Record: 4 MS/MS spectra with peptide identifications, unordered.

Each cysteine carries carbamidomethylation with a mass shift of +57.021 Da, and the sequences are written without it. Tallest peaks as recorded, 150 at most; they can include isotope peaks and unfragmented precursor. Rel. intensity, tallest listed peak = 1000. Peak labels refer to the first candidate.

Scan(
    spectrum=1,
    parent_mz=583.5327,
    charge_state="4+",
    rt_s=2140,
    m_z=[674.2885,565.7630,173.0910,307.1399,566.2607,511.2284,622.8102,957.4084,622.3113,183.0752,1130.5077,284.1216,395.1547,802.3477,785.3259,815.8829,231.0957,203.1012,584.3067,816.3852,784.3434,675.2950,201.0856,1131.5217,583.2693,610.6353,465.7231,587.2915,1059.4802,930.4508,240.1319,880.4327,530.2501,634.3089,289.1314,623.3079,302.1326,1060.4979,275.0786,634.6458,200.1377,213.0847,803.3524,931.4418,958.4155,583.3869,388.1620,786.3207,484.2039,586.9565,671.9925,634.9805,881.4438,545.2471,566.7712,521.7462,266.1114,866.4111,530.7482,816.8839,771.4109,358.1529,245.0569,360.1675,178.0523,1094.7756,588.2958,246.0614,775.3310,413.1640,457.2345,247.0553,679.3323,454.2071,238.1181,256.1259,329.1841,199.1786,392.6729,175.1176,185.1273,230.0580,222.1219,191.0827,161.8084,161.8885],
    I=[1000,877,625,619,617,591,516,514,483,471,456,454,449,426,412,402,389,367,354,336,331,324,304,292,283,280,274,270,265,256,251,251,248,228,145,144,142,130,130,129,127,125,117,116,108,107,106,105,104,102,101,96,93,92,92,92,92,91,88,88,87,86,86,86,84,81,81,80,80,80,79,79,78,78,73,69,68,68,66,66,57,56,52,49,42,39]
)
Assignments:
  307.1399 y2 +CK
  454.2071 y3 +F
  511.2284 y4 +G
  674.2885 y5 +Y
  802.3477 y6 +Q
  930.4508 y7 +K
  465.7231 y7(2+)
  1059.4802 y8 +E
  530.2501 y8(2+)
  1130.5077 y9 +A
  565.7630 y9(2+)
  622.3113 y10(2+) +L
  815.8829 y13(2+) +CNL
  586.9565 y14(3+) +K
  610.6353 y15(3+) +A
  634.3089 y16(3+) +A
  201.0856 b2 +EA
  302.1326 b3 +T
  289.1314 y2-18
  785.3259 y6-17
  183.0752 b2-18
  284.1216 b3-18
  413.1640 b4-18
  484.2039 b5-18
  957.4084 b9-18
  173.0910 a2
  185.1273 int(LA)
  200.1377 int(AK)
  203.1012 int(TE-28)
  213.0847 int(TE-18)
  231.0957 int(TE)
  275.0786 int(CN)
  360.1675 int(AKC)
  388.1620 int(CNL)
  457.2345 int(AEKQ)
  530.7482 y8(2+) isotope
  566.2607 y9(2+) isotope
  622.8102 y10(2+) isotope
  623.3079 y10(2+) 2nd isotope
  634.6458 y16(3+) isotope
  634.9805 y16(3+) 2nd isotope
  675.2950 y5 isotope
  803.3524 y6 isotope
  816.3852 y13(2+) isotope
  816.8839 y13(2+) 2nd isotope
  958.4155 b9-18 isotope
Best match: EATEAAKCNLLAEKQYGFCK 99%
Mods: only the fixed ones
Monoisotopic mass: 2330.1035 Da
Neutral mass: 2330.102 Da

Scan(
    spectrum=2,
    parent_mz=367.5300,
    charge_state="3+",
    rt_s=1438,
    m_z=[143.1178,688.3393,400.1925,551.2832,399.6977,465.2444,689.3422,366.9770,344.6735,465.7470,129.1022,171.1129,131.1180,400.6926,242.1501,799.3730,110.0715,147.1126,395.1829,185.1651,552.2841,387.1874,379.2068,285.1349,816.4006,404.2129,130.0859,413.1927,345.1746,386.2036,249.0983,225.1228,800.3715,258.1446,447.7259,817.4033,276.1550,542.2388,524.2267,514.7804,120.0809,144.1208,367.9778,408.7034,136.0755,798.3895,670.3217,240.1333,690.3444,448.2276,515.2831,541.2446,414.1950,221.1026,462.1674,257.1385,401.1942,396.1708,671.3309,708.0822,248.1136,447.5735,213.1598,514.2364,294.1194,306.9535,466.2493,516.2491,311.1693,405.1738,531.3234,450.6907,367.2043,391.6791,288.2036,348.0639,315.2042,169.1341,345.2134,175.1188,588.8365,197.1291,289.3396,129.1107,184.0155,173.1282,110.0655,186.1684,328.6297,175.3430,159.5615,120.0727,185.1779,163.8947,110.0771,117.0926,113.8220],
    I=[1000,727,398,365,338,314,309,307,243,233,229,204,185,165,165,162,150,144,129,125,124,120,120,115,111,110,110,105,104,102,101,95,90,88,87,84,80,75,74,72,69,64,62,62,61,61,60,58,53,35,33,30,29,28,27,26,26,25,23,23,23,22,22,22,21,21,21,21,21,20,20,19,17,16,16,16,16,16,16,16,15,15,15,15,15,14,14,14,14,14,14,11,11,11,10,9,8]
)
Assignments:
  147.1126 y1 +K
  276.1550 y2 +E
  404.2129 y3 +Q
  551.2832 y4 +F
  688.3393 y5 +H
  344.6735 y5(2+)
  816.4006 y6 +Q
  408.7034 y6(2+)
  465.2444 y7(2+) +I
  514.7804 y8(2+) +V
  171.1129 b2 +AV
  129.1022 y1-18
  130.0859 y1-17
  258.1446 y2-18
  386.2036 y3-18
  387.1874 y3-17
  798.3895 y6-18
  799.3730 y6-17
  399.6977 y6-18(2+)
  400.1925 y6-17(2+)
  143.1178 a2
  185.1651 int(VI-28)
  213.1598 int(VI)
  242.1501 int(IQ)
  257.1385 int(HF-28)
  285.1349 int(HF)
  379.2068 int(IQH)
  405.1738 int(FQE)
  413.1927 int(QHF)
  542.2388 int(HFQE)
  110.0715 Imm-H
  120.0809 Imm-F
  144.1208 a2 isotope
  186.1684 int(VI-28) isotope
  345.1746 y5(2+) isotope
  400.6926 y6-17(2+) isotope
  401.1942 y6-17(2+) 2nd isotope
  414.1950 int(QHF) isotope
  465.7470 y7(2+) isotope
  466.2493 y7(2+) 2nd isotope
  515.2831 y8(2+) isotope
  552.2841 y4 isotope
  689.3422 y5 isotope
  690.3444 y5 2nd isotope
  800.3715 y6-17 isotope
  817.4033 y6 isotope
Best match: AVIQHFQEK with an M+1 precursor 90%
Mods: none
Monoisotopic mass: 1098.5822 Da
Neutral mass: 1099.568 Da (M+1 peak)

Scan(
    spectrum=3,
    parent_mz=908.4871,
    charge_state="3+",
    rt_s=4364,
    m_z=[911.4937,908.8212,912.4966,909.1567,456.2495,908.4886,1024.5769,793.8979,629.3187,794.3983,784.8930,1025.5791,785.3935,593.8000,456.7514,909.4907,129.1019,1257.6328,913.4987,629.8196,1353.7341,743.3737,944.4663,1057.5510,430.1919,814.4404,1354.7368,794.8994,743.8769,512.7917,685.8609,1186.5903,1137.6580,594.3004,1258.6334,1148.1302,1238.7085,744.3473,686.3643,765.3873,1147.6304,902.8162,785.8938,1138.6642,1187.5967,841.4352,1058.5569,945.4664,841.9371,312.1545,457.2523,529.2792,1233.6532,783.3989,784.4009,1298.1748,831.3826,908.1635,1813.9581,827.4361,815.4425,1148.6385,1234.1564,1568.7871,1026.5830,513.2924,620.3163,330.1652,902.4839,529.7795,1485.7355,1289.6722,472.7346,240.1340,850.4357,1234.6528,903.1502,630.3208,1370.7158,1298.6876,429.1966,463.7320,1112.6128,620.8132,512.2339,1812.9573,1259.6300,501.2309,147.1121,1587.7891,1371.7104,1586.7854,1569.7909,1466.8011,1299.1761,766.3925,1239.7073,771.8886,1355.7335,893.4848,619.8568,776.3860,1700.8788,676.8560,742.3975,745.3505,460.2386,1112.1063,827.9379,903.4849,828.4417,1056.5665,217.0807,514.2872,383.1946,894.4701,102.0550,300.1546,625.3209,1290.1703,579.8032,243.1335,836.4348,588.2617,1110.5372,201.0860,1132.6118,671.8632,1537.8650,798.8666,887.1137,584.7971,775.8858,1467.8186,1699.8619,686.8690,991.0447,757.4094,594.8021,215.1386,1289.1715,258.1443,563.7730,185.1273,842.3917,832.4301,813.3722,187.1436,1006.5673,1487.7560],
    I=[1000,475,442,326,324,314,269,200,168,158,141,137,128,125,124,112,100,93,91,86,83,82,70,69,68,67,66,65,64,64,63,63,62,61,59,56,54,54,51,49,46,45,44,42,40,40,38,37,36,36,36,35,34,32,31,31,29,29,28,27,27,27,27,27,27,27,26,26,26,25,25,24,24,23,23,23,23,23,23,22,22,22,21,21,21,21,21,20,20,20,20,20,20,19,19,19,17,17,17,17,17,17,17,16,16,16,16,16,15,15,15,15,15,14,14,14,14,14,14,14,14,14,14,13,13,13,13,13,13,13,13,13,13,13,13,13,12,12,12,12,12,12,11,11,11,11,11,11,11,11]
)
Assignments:
  147.1121 y1 +K
  460.2386 y4 +PTD
  814.4404 y7 +PTR
  911.4937 y8 +P
  456.2495 y8(2+)
  1024.5769 y9 +L
  512.7917 y9(2+)
  1137.6580 y10 +I
  1238.7085 y11 +T
  619.8568 y11(2+)
  1353.7341 y12 +D
  1537.8650 y14 +AL
  1112.1063 y21(2+)
  1147.6304 y22(2+) +A
  1233.6532 y24(2+) +GN[Deamidated]
  1298.1748 y25(2+) +E
  258.1443 b2 +KE
  430.1919 b4 +GN[Deamidated]
  501.2309 b5 +A
  588.2617 b6 +S
  744.3473 b8 +GV
  831.3826 b9 +S
  944.4663 b10 +L
  472.7346 b10(2+)
  1057.5510 b11 +L
  529.2792 b11(2+)
  1186.5903 b12 +E
  593.8000 b12(2+)
  1257.6328 b13 +A
  629.3187 b13(2+)
  1370.7158 b14 +L
  685.8609 b14(2+)
  1485.7355 b15 +D
  743.3737 b15(2+)
  1586.7854 b16 +T
  793.8979 b16(2+)
  1699.8619 b17 +I
  850.4357 b17(2+)
  1812.9573 b18 +L
  1132.6118 b22(2+)
  1289.1715 b25(2+) +PTD
  129.1019 y1-18
  893.4848 y8-18
  894.4701 y8-17
  1006.5673 y9-18
  1289.6722 y25-17(2+)
  240.1340 b2-18
  813.3722 b9-18
  463.7320 b10-18(2+)
  584.7971 b12-18(2+)
  620.3163 b13-18(2+)
  676.8560 b14-18(2+)
  1568.7871 b16-18
  784.8930 b16-18(2+)
  841.4352 b17-18(2+)
  902.4839 parent-18(3+)
  908.4886 parent(3+)
  185.1273 int(AL)
  187.1436 int(TI-28)
  201.0860 int(EA)
  215.1386 int(TI)
  217.0807 int(DT)
  243.1335 int(LE)
  300.1546 int(ALD)
  312.1545 int(LDT-18)
  330.1652 int(LDT)
  429.1966 int(EALD)
  102.0550 Imm-E
  456.7514 y8(2+) isotope
  457.2523 y8(2+) 2nd isotope
  513.2924 y9(2+) isotope
  529.7795 b11(2+) isotope
  594.3004 b12(2+) isotope
  594.8021 b12(2+) 2nd isotope
  620.8132 b13-18(2+) isotope
  629.8196 b13(2+) isotope
  630.3208 b13(2+) 2nd isotope
  686.3643 b14(2+) isotope
  686.8690 b14(2+) 2nd isotope
  743.8769 b15(2+) isotope
  745.3505 b8 isotope
  785.3935 b16-18(2+) isotope
  785.8938 b16-18(2+) 2nd isotope
  794.3983 b16(2+) isotope
  794.8994 b16(2+) 2nd isotope
  815.4425 y7 isotope
  841.9371 b17-18(2+) isotope
  902.8162 parent-18(3+) isotope
  903.1502 parent-18(3+) 2nd isotope
  903.4849 parent-18(3+) 3rd isotope
  908.8212 parent(3+) isotope
  909.1567 parent(3+) 2nd isotope
  909.4907 parent(3+) 3rd isotope
  912.4966 y8 isotope
  913.4987 y8 2nd isotope
  945.4664 b10 isotope
  1025.5791 y9 isotope
  1026.5830 y9 2nd isotope
  1058.5569 b11 isotope
  1112.6128 y21(2+) isotope
  1138.6642 y10 isotope
  1148.1302 y22(2+) isotope
  1148.6385 y22(2+) 2nd isotope
  1187.5967 b12 isotope
  1234.1564 y24(2+) isotope
  1234.6528 y24(2+) 2nd isotope
  1239.7073 y11 isotope
  1258.6334 b13 isotope
  1259.6300 b13 2nd isotope
  1290.1703 y25-17(2+) isotope
  1298.6876 y25(2+) isotope
  1354.7368 y12 isotope
  1355.7335 y12 2nd isotope
  1371.7104 b14 isotope
  1569.7909 b16-18 isotope
  1587.7891 b16 isotope
  1700.8788 b17 isotope
  1813.9581 b18 isotope
Best match: KEGN[Deamidated]ASGVSLLEALDTILPPTRPTDK 99%
Mods: deamidation on N4
Monoisotopic mass: 2722.4389 Da
Neutral mass: 2722.439 Da

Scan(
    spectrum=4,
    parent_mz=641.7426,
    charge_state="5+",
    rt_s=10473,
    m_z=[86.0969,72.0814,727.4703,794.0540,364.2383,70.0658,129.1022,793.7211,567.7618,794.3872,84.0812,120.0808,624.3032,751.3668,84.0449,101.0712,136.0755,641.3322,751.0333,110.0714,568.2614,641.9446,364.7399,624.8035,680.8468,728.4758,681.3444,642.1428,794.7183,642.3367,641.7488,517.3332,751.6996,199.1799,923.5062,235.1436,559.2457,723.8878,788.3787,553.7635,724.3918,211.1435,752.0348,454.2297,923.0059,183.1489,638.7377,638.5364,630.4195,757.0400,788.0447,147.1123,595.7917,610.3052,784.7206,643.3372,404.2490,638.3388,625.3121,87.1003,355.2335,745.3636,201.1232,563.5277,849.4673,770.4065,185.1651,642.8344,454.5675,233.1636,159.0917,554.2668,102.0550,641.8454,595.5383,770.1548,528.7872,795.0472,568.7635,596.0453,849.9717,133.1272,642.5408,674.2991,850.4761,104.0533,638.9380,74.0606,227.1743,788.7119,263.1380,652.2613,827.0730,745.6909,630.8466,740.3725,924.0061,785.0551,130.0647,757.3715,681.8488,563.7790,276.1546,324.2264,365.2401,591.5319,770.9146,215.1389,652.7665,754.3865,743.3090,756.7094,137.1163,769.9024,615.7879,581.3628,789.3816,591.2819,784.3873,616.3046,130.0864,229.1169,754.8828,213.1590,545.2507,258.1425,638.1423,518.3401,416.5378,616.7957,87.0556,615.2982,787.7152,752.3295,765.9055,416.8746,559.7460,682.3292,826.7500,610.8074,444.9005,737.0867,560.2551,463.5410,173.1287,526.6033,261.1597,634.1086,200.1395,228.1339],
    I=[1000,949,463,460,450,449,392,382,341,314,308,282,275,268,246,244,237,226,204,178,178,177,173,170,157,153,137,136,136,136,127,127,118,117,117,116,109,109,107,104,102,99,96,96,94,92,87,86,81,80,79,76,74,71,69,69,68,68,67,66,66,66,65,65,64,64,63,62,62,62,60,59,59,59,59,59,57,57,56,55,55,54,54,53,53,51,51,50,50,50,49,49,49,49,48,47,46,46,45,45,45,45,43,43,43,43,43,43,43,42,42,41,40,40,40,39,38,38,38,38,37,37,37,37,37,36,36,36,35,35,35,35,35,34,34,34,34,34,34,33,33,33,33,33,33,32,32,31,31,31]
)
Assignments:
  147.1123 y1 +K
  74.0606 y1(2+)
  276.1546 y2 +E
  404.2490 y3 +K
  517.3332 y4 +I
  630.4195 y5 +L
  727.4703 y6 +P
  364.2383 y6(2+)
  849.4673 y14(2+)
  923.0059 y15(2+) +F
  674.2991 b6
  567.7618 b10(2+)
  624.3032 b11(2+) +L
  416.5378 b11(3+)
  680.8468 b12(2+) +L
  454.2297 b12(3+)
  754.3865 b13(2+) +F
  751.0333 b19(3+)
  793.7211 b20(3+) +Q
  826.7500 b21(3+) +V
  129.1022 y1-18
  130.0864 y1-17
  258.1425 y2-18
  355.2335 y6-18(2+)
  559.2457 b10-17(2+)
  615.2982 b11-18(2+)
  615.7879 b11-17(2+)
  638.1423 parent-18(5+)
  638.3388 parent-17(5+)
  183.1489 int(PL-28)
  199.1799 int(LL-28)
  200.1395 int(QV-28)
  201.1232 int(VE-28)
  211.1435 int(PL)
  227.1743 int(LL)
  228.1339 int(QV)
  229.1169 int(VE)
  233.1636 int(LF-28)
  261.1597 int(LF)
  324.2264 int(PLI)
  581.3628 int(PLIKE)
  70.0658 Imm-P
  72.0814 Imm-V
  84.0449 Imm-E-18
  84.0812 Imm-K-17
  86.0969 Imm-L/I
  87.0556 Imm-N
  101.0712 Imm-Q
  102.0550 Imm-E
  110.0714 Imm-H
  120.0808 Imm-F
  159.0917 Imm-W
  87.1003 Imm-L/I isotope
  364.7399 y6(2+) isotope
  365.2401 y6(2+) 2nd isotope
  416.8746 b11(3+) isotope
  454.5675 b12(3+) isotope
  518.3401 y4 isotope
  559.7460 b10-17(2+) isotope
  568.2614 b10(2+) isotope
  568.7635 b10(2+) 2nd isotope
  624.8035 b11(2+) isotope
  638.5364 parent-17(5+) isotope
  638.7377 parent-17(5+) 2nd isotope
  638.9380 parent-17(5+) 3rd isotope
  681.3444 b12(2+) isotope
  681.8488 b12(2+) 2nd isotope
  728.4758 y6 isotope
  751.3668 b19(3+) isotope
  751.6996 b19(3+) 2nd isotope
  752.0348 b19(3+) 3rd isotope
  754.8828 b13(2+) isotope
  794.0540 b20(3+) isotope
  794.3872 b20(3+) 2nd isotope
  794.7183 b20(3+) 3rd isotope
  849.9717 y14(2+) isotope
  850.4761 y14(2+) 2nd isotope
  923.5062 y15(2+) isotope
  924.0061 y15(2+) 2nd isotope
Best match: KSDVEDHSVHLLFSANRWEQVPLIKEK 99%
Mods: none
Monoisotopic mass: 3203.6727 Da
Neutral mass: 3203.677 Da

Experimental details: Sample organism: Homo sapiens. Digestion: trypsin. Fragmentation = HCD.